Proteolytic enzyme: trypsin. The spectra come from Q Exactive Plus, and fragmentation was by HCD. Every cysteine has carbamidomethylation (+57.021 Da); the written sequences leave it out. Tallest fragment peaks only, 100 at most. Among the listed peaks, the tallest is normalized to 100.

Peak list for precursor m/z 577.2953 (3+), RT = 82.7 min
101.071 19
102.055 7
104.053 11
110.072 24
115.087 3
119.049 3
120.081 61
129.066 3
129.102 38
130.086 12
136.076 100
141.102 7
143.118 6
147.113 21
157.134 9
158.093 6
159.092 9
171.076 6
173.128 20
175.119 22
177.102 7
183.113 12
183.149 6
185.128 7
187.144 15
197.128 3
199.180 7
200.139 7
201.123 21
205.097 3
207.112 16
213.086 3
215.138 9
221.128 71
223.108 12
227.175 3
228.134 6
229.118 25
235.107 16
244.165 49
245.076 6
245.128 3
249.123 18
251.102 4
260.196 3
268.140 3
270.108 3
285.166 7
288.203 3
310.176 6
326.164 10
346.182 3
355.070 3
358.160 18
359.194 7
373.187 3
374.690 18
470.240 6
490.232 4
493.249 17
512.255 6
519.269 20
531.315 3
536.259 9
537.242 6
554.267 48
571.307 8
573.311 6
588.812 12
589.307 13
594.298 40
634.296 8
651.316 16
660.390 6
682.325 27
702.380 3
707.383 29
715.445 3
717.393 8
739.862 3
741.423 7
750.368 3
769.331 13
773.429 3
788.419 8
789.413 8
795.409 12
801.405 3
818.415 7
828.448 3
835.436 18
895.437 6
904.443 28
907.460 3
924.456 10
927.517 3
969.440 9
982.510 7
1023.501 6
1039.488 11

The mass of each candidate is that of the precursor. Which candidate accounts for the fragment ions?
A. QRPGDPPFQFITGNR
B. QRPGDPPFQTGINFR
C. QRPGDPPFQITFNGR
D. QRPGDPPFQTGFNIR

C (QRPGDPPFQITFNGR).

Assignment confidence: 99%
Peak labels: 120.081 imm. F; 554.267 b5; 594.298 y5; 707.383 y6; 175.119 y1; 101.071 a1; 374.690 b7(2+); 835.436 y7; 493.249 y4; 651.316 b6; 588.812 y10(2+); 326.164 b6(2+); 536.259 b5-18; 634.296 b6-17; 982.510 y8; 285.166 b2; 818.415 y7-17; 512.255 b9(2+); 158.093 y1-17; 895.437 b8; 470.240 internal-PPFQ; 1023.501 b9; 537.242 b5-17; 346.182 y3; 270.108 internal-PGD; 801.405 y14(2+); 373.187 internal-PFQ; 268.140 b2-17
Likely co-fragmented peptide: LDELYGTWR, charge 2, m/z 576.79; its peaks: 229.118 b2; 358.160 b3; 519.269 y4; 682.325 y5; 795.409 y6; 924.456 y7; 1039.488 y8